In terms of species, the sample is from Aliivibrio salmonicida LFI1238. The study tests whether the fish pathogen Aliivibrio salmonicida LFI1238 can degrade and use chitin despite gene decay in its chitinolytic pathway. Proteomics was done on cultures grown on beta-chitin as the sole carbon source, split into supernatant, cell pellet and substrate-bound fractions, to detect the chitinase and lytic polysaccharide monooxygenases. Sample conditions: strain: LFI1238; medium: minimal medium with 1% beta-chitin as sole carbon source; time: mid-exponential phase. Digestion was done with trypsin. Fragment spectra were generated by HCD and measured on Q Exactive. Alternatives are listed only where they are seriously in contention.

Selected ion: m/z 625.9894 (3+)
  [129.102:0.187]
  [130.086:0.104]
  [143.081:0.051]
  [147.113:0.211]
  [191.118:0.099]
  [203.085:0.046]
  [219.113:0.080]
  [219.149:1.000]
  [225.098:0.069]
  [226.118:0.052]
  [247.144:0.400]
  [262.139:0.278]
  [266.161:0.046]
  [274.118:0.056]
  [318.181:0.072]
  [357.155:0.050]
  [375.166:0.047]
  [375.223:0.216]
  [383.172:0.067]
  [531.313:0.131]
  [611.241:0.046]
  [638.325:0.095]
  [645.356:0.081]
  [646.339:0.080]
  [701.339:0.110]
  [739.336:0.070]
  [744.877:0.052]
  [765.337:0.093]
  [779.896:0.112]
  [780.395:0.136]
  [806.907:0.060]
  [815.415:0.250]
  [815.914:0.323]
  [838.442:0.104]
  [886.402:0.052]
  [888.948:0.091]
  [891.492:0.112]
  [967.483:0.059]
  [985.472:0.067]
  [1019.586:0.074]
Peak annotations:
* 147.113 = y1+ +K
* 262.139 = y2+ +D
* 375.223 = y3+ +L
* 531.313 = y5+ +GV
* 266.161 = y5++
* 645.356 = y6+ +N
* 891.492 = y8+ +FV
* 1019.586 = y9+ +K
* 779.896 = y14++
* 815.415 = y15++ +A
* 888.948 = y16++ +F
* 247.144 = b2+ +VF
* 318.181 = b3+ +A
* 985.472 = b9+
* 129.102 = y1-H2O+
* 130.086 = y1-NH3+
* 806.907 = y15-NH3++
* 219.149 = a2+
* 143.081 = internal AA
* 191.118 = internal FA-CO
* 219.113 = internal FA
* 225.098 = internal SH
* 780.395 = y14++ iso1
* 815.914 = y15++ iso1
ID: VFAAEDSHKFVNGVLDK
Match confidence: confident
Molecular formula: C85H130N22O26
Mass error: -3.4 ppm
Explained intensity: 80%
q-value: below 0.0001
Precursor neutral mass: 1874.946 Da
Order taken from the database: A4-H8, F10-V11, G13-V14